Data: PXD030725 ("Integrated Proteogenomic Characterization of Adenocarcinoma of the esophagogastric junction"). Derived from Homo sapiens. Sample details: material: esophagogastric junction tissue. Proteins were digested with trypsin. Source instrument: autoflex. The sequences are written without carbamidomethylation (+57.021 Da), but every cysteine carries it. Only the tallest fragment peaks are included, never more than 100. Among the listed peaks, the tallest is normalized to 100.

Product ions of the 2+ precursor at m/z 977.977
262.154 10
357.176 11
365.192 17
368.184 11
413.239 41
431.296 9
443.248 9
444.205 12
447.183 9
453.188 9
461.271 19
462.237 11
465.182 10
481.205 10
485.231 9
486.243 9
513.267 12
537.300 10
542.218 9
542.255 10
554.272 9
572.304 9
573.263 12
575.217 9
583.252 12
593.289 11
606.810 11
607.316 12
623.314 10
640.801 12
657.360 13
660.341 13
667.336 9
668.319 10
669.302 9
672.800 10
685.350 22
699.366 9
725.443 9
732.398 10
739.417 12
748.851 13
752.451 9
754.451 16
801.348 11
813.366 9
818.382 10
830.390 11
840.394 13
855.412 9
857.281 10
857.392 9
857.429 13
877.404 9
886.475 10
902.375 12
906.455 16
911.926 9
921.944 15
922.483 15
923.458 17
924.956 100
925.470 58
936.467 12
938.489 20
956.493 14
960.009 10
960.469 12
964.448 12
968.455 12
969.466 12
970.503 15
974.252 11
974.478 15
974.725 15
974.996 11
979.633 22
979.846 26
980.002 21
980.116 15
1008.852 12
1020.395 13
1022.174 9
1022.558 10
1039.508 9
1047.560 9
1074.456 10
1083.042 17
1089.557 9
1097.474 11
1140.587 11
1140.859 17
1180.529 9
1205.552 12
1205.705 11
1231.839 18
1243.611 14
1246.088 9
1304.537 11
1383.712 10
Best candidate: LSQDQIGFQTFETVDVK - 90%
Chemical formula: C87H135N21O30
Theoretical neutral mass: 1953.9684 Da
Explained intensity: 9%
Bonds covered: 5 of 16
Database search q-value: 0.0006
Species: Homo sapiens
Order not fixed by the main ion series: L1-D4, F8-Q9, T10-K17
Ion assignments: 443.25 y4-NH3, 444.21 b4, 607.32 y10(2+), 667.34 b6-H2O, 668.32 b6-NH3, 685.35 b6, 938.49 y8, 969.47 prec-NH3(2+), 1383.71 y12